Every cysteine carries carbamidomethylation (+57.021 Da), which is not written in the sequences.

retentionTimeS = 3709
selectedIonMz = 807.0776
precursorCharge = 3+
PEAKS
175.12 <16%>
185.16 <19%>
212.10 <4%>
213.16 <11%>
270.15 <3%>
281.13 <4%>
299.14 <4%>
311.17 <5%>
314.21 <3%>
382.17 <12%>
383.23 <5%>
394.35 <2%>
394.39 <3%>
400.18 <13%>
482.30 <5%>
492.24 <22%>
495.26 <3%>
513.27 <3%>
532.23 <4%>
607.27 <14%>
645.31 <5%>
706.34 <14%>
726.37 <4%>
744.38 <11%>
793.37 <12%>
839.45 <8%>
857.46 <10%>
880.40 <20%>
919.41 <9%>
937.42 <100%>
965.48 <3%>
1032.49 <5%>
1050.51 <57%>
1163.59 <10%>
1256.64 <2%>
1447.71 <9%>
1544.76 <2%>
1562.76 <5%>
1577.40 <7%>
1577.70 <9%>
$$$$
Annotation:
- 175.12: y1
- 185.16: a2
- 213.16: b2
- 281.13: internal PSN-H2O
- 299.14: internal PSN
- 314.21: b3
- 383.23: b4-H2O
- 400.18: internal PSNT
- 482.30: b5-H2O
- 492.24: y4
- 513.27: internal PSNTL
- 607.27: y5
- 706.34: y6
- 726.37: b7-H2O
- 744.38: b7
- 793.37: y7
- 839.45: b8-H2O
- 857.46: b8
- 880.40: y8
- 919.41: y9-H2O
- 937.42: y9
- 1032.49: y10-H2O
- 1050.51: y10
- 1163.59: y11
- 1256.64: b12
- 1447.71: y14-H2O
- 1544.76: y15-H2O
- 1562.76: y15
Suggested sequence: VITSVEDIPSNTLLGSSVDTTDR 99%
Formula: C101H171N27O41; Monoisotopic mass: 2418.2126 Da; Cleavages seen: 13 of 22; Order taken from the database: V1-I2, S4-D7, P9-T12, T20-D22

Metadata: Source species: Schistosoma mansoni. The sample: material: esophageal fragment; time: adult, 45 days after mouse infection. Proteins were cut into peptides with trypsin.